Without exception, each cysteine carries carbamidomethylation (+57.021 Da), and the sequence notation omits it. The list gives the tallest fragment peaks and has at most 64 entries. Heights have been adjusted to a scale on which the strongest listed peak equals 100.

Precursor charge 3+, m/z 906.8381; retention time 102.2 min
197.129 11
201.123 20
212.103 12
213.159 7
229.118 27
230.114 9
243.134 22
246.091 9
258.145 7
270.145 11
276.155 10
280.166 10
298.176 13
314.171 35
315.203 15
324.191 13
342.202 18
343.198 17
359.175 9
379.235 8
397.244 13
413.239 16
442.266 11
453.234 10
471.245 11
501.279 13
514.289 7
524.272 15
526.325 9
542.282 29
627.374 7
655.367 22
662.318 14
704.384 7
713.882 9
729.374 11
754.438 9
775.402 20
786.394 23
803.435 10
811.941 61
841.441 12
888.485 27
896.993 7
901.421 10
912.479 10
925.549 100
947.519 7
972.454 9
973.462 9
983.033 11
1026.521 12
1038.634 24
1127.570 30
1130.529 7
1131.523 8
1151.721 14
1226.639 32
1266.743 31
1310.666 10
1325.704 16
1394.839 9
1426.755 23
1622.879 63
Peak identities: 197.129 internal-PV, 201.123 a2, 212.103 internal-ATG-H2O, 213.159 internal-VL, 229.118 b2, 230.114 internal-ATG, 243.134 internal-LE, 258.145 y2-H2O, 276.155 y2, 280.166 internal-PVT-H2O, 298.176 internal-PVT, 314.171 internal-LEA, 324.191 b3-H2O, 342.202 b3, 343.198 internal-ATGL, 397.244 internal-PVTV, 413.239 internal-VLEA, 453.234 b4-H2O, 471.245 b4, 514.289 a5, 524.272 b5-H2O, 542.282 b5, 627.374 a6, 655.367 b6, 704.384 y6, 713.882 y13++, 754.438 b7, 803.435 y15-NH3++, 811.941 y15++, 841.441 y7, 888.485 y17-NH3++, 896.993 y17++, 912.479 y8, 947.519 y18++, 983.033 y19++, 1026.521 y9, 1127.570 y10, 1226.639 y11, 1325.704 y12, 1426.755 y13, 1622.879 y15
Likeliest peptide: EVLEALVATGLPVTVVTNAHTDLVEK - 99%
Elemental formula: C121H204N30O40; Theoretical neutral mass: 2717.4851 Da; Explained intensity: 65%; Cleavages seen: 18 of 25; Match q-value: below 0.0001; Protein match: Conserved domain protein (MXAN_7029, Q1CWT1); Position in protein: 123-148; Protein's organism: Myxococcus xanthus
Apparently also in the isolation window: ISSMKDLLPILEQVAR (2+), giving 662.318 b6, 775.402 b7, 925.549 y8, 1038.634 y9, 1151.721 y10, 1266.743 y11, 1394.839 y12

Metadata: Species sampled: Myxococcus xanthus DK 1622. Digestion: trypsin. The mass spectrometer was Q Exactive.